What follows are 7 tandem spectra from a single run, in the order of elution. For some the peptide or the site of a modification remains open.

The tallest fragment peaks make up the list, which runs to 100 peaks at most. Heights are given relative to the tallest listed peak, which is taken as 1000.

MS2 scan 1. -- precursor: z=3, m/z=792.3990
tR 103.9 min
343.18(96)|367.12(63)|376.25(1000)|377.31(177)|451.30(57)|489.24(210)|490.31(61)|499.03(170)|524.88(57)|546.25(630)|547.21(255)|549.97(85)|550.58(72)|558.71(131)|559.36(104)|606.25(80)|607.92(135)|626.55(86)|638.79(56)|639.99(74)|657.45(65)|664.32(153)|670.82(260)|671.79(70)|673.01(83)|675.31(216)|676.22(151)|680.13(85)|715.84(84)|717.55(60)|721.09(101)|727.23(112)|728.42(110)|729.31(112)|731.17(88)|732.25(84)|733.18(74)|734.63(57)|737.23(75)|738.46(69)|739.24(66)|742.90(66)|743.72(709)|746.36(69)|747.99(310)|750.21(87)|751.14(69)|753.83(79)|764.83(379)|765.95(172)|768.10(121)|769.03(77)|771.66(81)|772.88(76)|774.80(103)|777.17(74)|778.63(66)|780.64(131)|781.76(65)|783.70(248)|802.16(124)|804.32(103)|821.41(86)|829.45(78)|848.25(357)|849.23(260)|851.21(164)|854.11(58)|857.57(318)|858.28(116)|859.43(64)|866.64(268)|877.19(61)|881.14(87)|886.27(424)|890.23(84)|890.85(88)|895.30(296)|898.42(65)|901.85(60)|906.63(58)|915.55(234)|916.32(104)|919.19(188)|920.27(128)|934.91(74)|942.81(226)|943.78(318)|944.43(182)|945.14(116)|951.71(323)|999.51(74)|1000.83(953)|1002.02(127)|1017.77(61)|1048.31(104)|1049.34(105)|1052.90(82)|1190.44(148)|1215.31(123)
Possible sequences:
1) (tmt)-ISS(ph)PPGPPGDLEDEEGLK(tmt) [likely, 70%]
2) (tmt)-IS(ph)SPPGPPGDLEDEEGLK(tmt) [long shot, 25%]
The doubt is over which residue is modified.
Ions assigned (first sequence): [(376.25, "y1"), (1000.83, "b17(2+)"), (546.25, "y3"), (764.83, "y12(2+)"), (848.25, "b6"), (951.71, "b17-H3PO4(2+)"), (943.78, "b16(2+)"), (547.21, "y3+i"), (915.55, "b15(2+)"), (675.31, "y4"), (489.24, "y2"), (944.43, "b8-H3PO4"), (377.31, "y1+i"), (664.32, "b11(2+)"), (607.92, "b10(2+)"), (558.71, "b10-H3PO4(2+)"), (1048.31, "y7"), (804.32, "y5"), (343.18, "b1"), (715.84, "y11(2+)"), (737.23, "b13-H3PO4(2+)"), (934.91, "b16-H2O(2+)"), (490.31, "y2+i"), (638.79, "y9(2+)")]

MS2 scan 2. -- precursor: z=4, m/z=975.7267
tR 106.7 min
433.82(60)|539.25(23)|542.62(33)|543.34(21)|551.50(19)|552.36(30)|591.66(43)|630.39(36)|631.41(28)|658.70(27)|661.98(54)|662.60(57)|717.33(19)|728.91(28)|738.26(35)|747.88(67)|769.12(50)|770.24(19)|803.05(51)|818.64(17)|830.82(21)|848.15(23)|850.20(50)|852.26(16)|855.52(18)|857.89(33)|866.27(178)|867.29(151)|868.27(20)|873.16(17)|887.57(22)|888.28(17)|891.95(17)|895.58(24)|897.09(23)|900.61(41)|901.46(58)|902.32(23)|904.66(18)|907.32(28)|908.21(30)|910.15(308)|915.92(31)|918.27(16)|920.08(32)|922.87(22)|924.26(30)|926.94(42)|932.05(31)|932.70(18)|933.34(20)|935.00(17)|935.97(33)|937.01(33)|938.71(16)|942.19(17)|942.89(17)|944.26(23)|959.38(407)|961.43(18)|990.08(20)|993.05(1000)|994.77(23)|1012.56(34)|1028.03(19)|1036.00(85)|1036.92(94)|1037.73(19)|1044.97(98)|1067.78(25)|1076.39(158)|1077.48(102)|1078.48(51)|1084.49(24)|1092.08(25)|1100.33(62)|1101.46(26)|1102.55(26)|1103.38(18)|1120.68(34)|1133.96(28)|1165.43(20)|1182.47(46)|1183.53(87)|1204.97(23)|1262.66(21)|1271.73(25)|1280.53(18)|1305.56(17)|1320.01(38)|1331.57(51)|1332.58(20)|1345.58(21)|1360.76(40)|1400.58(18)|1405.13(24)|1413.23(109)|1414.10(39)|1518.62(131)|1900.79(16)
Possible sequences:
1) (tmt)-ITSVSTGNLC(cam)T(ph)EEQSPPPRPEAYPIPTQTYTR [likely, 70%]
2) (tmt)-ITSVSTGNLC(cam)TEEQS(ph)PPPRPEAYPIPTQTYTR [long shot, 15%]
3) (tmt)-ITSVST(ph)GNLC(cam)TEEQSPPPRPEAYPIPTQTYTR [long shot, 10%]
The doubt is over which residue is modified.
Ions assigned (first sequence): [(959.38, "b15(2+)"), (910.15, "b15-H3PO4(2+)"), (866.27, "y7"), (1076.39, "y9"), (1518.62, "y13-H2O"), (1077.48, "y9+i"), (1036.00, "y18(2+)"), (630.39, "b4"), (1084.49, "b9-H2O"), (1262.66, "b10"), (1345.58, "b11-H3PO4")]

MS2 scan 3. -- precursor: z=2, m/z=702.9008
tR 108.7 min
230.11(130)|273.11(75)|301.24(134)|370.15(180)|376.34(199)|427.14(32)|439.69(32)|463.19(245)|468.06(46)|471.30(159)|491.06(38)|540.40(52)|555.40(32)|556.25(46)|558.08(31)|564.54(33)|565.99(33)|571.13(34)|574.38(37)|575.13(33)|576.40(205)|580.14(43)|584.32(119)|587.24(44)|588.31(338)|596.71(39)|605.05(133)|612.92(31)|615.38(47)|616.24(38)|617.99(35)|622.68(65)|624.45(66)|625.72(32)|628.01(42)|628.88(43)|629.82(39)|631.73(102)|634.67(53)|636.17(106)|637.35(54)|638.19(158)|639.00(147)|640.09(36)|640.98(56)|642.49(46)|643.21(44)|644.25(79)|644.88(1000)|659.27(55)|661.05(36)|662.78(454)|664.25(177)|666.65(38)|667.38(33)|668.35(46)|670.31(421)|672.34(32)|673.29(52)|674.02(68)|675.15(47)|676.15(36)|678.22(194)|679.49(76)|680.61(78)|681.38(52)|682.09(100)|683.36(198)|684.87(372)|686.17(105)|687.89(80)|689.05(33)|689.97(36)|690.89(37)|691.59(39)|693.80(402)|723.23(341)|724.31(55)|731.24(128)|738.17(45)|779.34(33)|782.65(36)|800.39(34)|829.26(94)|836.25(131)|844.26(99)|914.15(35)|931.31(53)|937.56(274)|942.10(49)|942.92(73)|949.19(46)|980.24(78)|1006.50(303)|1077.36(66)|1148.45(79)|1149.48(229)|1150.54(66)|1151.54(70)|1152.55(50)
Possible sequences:
1) (tmt)-AS(ph)TIFLSK(tmt) [near certain, 99%]
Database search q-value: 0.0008
Ions assigned: [(693.80, "prec-H2O(2+)"), (723.23, "y4"), (1006.50, "y7-H3PO4"), (937.56, "y6"), (463.19, "y2"), (576.40, "y3"), (376.34, "y1"), (370.15, "b2-H3PO4"), (664.25, "b4-H2O"), (471.30, "b3-H3PO4"), (301.24, "b1"), (731.24, "b5-H3PO4"), (584.32, "b4-H3PO4"), (682.09, "b4"), (829.26, "b5"), (273.11, "a1"), (724.31, "y4+i"), (468.06, "b2")]

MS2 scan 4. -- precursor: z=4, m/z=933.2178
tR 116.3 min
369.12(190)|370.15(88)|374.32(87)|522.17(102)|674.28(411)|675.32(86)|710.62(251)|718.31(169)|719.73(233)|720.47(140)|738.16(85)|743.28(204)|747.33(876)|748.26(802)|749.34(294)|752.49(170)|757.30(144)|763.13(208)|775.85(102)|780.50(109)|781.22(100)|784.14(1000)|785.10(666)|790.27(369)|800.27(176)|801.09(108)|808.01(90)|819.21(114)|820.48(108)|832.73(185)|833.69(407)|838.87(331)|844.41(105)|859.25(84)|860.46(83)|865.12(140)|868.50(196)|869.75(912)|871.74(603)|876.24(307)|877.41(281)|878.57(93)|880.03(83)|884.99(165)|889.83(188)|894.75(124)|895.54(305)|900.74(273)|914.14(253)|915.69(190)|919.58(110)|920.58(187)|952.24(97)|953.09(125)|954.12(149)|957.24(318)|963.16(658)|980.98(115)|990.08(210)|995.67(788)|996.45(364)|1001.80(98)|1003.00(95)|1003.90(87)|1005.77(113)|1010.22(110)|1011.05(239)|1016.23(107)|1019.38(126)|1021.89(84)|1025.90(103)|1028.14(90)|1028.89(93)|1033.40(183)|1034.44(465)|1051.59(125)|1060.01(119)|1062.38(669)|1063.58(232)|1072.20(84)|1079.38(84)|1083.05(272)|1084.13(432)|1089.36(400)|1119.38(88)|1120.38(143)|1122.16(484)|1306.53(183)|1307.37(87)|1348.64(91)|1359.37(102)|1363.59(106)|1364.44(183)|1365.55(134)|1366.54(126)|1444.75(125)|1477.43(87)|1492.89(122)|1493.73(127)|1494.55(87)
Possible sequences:
1) (tmt)-EYPVPSLPTRQS(ph)PLQNHLEDNEEPPALPPR [toss-up, 55%]
2) (tmt)-EYPVPS(ph)LPTRQSPLQNHLEDNEEPPALPPR [toss-up, 40%]
The doubt is over which residue is modified.
Ions assigned (first sequence): [(784.14, "b12-H3PO4(2+)"), (747.33, "y7"), (876.24, "y8"), (369.12, "y3"), (718.31, "b4"), (953.09, "b15-H3PO4(2+)"), (1010.22, "b16-H3PO4(2+)"), (1363.59, "y12"), (522.17, "b2")]

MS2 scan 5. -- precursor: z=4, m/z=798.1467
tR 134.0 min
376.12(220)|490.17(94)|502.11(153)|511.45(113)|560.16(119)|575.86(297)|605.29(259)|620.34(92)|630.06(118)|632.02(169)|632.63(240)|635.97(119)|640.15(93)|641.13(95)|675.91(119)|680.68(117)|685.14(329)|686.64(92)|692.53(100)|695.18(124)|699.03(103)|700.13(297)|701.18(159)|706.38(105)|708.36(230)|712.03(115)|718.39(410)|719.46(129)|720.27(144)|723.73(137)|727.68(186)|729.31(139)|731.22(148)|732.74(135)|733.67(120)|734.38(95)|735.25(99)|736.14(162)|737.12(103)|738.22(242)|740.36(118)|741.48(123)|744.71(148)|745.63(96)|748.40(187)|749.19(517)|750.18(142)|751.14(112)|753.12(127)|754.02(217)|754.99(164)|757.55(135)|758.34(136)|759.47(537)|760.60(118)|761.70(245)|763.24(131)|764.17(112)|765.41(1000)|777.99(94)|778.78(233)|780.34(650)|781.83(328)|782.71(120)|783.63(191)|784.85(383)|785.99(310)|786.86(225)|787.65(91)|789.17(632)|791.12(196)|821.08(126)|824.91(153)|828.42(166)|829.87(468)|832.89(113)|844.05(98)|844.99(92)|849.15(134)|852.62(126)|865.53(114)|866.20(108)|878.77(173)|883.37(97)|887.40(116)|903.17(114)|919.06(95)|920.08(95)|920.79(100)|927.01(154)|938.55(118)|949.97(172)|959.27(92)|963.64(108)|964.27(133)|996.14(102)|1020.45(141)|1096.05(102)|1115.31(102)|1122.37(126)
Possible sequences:
1) (tmt)-TGNAYLTAELST(ph)PDGSVADGEILDNK(tmt) [toss-up, 55%]
2) (tmt)-TGNAYLTAELSTPDGS(ph)VADGEILDNK(tmt) [long shot, 35%]
3) (tmt)-TGNAYLTAELS(ph)TPDGSVADGEILDNK(tmt) [long shot, 10%]
The doubt is over which residue is modified.
Ions assigned (first sequence): [(829.87, "y14(2+)"), (718.39, "y4"), (781.83, "y13(2+)"), (605.29, "y3"), (376.12, "y1"), (502.11, "b3"), (1020.45, "y17(2+) or b18-H2O(2+)"), (719.46, "y4+i"), (490.17, "y2")]

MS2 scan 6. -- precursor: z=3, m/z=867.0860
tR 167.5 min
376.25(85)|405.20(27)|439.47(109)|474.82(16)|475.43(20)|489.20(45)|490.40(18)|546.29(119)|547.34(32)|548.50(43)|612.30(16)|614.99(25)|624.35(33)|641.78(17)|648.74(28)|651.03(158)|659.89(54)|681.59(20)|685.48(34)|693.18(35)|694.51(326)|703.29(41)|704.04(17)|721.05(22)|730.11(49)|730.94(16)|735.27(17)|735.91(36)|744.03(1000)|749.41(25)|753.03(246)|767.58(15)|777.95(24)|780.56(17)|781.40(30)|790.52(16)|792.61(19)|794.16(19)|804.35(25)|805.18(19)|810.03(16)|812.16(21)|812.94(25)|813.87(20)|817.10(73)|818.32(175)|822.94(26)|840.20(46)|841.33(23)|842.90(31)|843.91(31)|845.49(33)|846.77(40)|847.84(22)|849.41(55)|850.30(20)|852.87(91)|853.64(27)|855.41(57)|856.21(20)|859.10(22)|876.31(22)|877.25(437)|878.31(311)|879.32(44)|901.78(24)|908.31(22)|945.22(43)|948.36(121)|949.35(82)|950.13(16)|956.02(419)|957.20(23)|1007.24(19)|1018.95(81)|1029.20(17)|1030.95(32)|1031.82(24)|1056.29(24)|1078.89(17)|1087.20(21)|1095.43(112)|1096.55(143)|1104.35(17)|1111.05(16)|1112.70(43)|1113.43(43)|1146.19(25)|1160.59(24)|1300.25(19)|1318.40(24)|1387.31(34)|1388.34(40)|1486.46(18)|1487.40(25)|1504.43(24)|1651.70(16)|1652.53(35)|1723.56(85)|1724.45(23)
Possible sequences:
1) (tmt)-FDS(ph)NEEDTASVFAPSFGLK(tmt) [very likely, 95%]
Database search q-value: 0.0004
Ions assigned: [(744.03, "b11-H2O(2+)"), (877.25, "y6"), (694.51, "b10-H2O(2+)"), (878.31, "y6+i"), (753.03, "b11(2+)"), (651.03, "b9-H2O(2+) or b9-NH3(2+)"), (948.36, "y7"), (546.29, "y3"), (1095.43, "y8"), (439.47, "y6(2+)"), (852.87, "b13-H2O(2+)"), (376.25, "y1"), (949.35, "y7+i"), (849.41, "y14(2+)"), (489.20, "y2"), (703.29, "b10(2+)"), (693.18, "y4"), (547.34, "y3+i"), (1146.19, "b7"), (812.94, "b13-H3PO4(2+)"), (804.35, "b5-H3PO4"), (1504.43, "b11"), (1318.40, "b9"), (490.40, "y2+i")]

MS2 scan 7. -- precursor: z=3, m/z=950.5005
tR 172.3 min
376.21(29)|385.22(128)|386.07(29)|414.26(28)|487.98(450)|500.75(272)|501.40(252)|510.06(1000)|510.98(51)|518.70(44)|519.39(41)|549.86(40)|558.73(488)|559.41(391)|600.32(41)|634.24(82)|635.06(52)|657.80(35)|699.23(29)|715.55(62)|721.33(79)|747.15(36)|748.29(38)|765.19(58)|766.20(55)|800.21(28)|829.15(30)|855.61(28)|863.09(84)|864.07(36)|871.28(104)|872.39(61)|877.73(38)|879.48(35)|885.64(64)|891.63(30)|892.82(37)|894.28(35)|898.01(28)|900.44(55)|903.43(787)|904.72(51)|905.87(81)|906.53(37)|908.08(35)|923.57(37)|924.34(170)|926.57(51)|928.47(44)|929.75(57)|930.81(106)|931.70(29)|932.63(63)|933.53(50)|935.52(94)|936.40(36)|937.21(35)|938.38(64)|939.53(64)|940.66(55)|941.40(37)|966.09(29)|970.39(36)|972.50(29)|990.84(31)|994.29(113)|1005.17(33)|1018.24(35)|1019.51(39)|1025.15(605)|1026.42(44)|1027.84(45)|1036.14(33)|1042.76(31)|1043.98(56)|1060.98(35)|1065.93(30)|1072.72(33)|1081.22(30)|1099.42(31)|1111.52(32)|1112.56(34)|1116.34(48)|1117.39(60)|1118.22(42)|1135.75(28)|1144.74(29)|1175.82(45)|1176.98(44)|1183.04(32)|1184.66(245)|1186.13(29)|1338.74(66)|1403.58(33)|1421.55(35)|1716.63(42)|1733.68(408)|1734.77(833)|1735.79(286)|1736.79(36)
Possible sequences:
1) (tmt)-LAWVGDVFTTTPTDPRPLTS(ph)PLR [very likely, 90%]
2) (tmt)-LAWVGDVFTTTPTDPRPLT(ph)SPLR [long shot, 5%]
The doubt is over which residue is modified.
Ions assigned (first sequence): [(510.06, "y8(2+) or y9-H3PO4(2+)"), (558.73, "y9(2+)"), (1733.68, "b14"), (385.22, "y3"), (994.29, "b16(2+)"), (871.28, "b6"), (863.09, "y7"), (872.39, "b6+i"), (1117.39, "b8"), (765.19, "y7-H3PO4"), (1118.22, "b8+i"), (600.32, "b3"), (1019.51, "y8"), (748.29, "y6-H2O"), (970.39, "b7"), (864.07, "y7+i"), (699.23, "b4"), (414.26, "b2")]

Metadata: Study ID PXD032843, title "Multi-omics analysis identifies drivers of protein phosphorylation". The biological material was derived from Mus musculus. Experimental condition: strain: Collaborative Cross strains (mixed in multiplex); material: liver; treatment: fasted 6 hours; extract: Fe-NTA phosphopeptide enrichment; multiplexed samples: male and female mice of 58 Collaborative Cross strains plus pooled reference. Peptides were generated by digestion with trypsin. Fragmentation used: CID. The fragment scans are low resolution (about ±0.5 m/z).